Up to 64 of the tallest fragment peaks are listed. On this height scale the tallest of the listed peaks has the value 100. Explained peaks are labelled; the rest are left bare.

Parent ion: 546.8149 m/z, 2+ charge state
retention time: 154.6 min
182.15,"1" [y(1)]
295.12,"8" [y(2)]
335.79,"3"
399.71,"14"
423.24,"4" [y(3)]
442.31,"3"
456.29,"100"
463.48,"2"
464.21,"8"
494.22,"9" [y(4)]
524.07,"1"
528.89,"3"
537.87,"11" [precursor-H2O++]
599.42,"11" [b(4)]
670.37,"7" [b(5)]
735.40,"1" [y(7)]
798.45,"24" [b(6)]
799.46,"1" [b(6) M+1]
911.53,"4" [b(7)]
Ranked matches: {"[TMT6plex]-QAGIAQLY": "99%"}
PTMs: a TMT 6/10/11-plex tag on the N-terminus
Chemical formula: C47[13C]4H82N11[15N]O14
Calculated mass: 1091.6178 Da
Precursor mass error: -2.3 ppm
Share of listed intensity explained: 38%
Bond coverage: 5 of 7
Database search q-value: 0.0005
Organism: Rattus norvegicus
Cleavage: one end was not made by the enzyme
Residues the ladder does not order: A2-I4

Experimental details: The sample originates from Rattus norvegicus. Conditions of this sample: strain: Han Wistar (RjHan:WI); time: 12 weeks on diet; diet: CDAA and CSAA animals mixed in one TMT plex. Proteins were proteolysed with trypsin. Fragmentation was carried out by CID, with Orbitrap Fusion Lumos as the instrument. MS2 resolution: low (0.5 m/z tolerance).